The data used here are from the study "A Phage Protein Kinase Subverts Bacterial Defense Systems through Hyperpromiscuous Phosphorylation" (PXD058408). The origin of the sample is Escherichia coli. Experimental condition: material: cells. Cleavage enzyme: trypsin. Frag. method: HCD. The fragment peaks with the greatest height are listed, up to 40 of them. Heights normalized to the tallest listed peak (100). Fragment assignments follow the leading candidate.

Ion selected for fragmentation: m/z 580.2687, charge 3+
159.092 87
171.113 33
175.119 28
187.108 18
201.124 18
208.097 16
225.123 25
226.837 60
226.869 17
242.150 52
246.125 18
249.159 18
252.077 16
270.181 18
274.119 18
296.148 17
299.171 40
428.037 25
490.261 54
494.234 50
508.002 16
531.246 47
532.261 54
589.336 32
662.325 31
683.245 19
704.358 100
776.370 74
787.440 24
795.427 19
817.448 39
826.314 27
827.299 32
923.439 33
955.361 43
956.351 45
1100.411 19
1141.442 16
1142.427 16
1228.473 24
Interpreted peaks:
- y7, 955.36
- y8 +W, 1141.44
- y9 +S, 1228.47
- b2 +LQ, 242.15
- b3 +G, 299.17
- b2-NH3, 225.12
- int GIV, 270.18
- imm. W, 159.09
Assignment: LQGIVSWGSGC(+305.07)AQK
Certainty: long shot
Observed mass: 1737.784 Da